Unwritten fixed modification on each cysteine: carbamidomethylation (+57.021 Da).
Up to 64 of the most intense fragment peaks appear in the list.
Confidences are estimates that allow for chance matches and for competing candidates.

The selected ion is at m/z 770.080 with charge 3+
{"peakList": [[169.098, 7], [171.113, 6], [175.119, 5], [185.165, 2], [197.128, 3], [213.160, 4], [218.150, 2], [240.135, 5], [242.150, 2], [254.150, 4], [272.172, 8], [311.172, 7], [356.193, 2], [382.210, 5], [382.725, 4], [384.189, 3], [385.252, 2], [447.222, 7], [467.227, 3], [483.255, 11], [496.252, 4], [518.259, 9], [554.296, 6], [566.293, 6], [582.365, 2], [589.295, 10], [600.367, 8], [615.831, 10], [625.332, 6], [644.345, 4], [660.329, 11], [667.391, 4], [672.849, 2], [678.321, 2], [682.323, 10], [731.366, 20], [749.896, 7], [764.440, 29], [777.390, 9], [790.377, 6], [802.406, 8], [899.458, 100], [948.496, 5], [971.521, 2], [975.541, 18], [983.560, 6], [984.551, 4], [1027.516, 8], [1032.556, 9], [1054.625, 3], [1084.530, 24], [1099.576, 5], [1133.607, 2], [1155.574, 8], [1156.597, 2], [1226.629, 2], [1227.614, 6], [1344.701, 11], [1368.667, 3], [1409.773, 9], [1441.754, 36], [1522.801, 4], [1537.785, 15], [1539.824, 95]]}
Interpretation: SKLATVPTGGAVAAGGAPAAAAAGGDAK
Probability correct: 99%
Alternatives: none in contention
PTMs: none; Elemental formula: C98H166N30O34; Bonds covered: 14 of 27; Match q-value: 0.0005
Peak identities:
y2 218.150
internal-APA 240.135
b5-H2O++ 242.150
internal-APAA 311.172
internal-PAAAA 382.210
internal-PTGGA 384.189
y5 447.222
internal-PTGGAV 483.255
y6 518.259
b6-H2O 582.365
y7 589.295
b6 600.367
y8 660.329
y9 731.366
y10 802.406
y11 899.458
b11 983.560
y13 1027.516
y14 1084.530
y15 1155.574
y16 1226.629
b17 1409.773

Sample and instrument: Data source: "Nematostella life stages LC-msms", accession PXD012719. The origin of the sample is Nematostella vectensis. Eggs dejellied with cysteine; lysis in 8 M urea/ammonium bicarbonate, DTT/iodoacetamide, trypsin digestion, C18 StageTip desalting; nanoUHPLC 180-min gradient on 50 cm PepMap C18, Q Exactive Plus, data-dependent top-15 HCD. The sample was digested using trypsin. Charge deconvolution was applied to those fragments whose charge was readable.